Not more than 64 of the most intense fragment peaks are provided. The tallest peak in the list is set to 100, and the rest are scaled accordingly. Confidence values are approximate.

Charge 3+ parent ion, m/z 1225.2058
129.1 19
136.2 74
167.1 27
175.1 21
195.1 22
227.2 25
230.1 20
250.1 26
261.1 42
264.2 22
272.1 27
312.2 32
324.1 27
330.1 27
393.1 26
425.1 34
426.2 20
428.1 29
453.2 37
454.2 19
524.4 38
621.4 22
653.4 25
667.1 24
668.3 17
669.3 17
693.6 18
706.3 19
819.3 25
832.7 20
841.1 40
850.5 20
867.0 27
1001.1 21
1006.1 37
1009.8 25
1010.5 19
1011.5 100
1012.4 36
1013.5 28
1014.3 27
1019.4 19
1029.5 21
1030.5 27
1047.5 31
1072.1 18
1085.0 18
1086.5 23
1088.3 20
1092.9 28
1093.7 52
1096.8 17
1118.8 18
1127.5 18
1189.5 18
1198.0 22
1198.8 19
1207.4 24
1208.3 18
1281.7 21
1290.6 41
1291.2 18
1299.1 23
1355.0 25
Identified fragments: none made
Sequences that fit: unassigned
Precursor neutral mass: 3672.596 Da

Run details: The sample was obtained from Mus musculus. MS used: Orbitrap Fusion Lumos. Fragment tolerance: 0.5 m/z.